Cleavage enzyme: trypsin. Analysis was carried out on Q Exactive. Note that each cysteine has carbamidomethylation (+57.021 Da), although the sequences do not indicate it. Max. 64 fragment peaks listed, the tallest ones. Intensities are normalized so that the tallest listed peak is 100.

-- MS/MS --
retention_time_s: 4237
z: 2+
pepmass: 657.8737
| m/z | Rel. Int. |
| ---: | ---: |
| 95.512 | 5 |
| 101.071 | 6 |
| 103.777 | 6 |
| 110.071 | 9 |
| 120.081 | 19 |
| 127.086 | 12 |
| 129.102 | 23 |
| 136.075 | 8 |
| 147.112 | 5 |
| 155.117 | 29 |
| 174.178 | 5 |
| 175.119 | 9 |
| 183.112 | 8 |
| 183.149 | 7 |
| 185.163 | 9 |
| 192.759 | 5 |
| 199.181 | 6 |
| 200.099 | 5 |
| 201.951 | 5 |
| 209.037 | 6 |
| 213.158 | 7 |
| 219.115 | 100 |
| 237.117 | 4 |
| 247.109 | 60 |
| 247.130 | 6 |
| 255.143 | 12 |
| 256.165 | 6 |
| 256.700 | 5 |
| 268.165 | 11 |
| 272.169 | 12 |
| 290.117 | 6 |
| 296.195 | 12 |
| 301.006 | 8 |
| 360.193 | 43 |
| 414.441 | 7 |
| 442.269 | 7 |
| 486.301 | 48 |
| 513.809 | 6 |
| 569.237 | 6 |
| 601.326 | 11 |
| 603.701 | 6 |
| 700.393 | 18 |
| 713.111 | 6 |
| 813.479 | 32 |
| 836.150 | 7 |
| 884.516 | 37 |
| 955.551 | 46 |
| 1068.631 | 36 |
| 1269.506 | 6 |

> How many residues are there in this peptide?
A total of 12 residues.

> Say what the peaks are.
175.119,y1
272.169,y2
486.301,y4
601.326,y5
700.393,y6
813.479,y7
884.516,y8
955.551,y9
1068.631,y10
247.109,b2
360.193,b3
255.143,y2-NH3
183.112,b2-CH4SO
296.195,b3-CH4SO
219.115,a2
185.163,internal VL-CO
213.158,internal VL
256.165,internal LAA

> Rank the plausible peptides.
M[Oxidation]VLAAIVDITPR
How sure: 0.99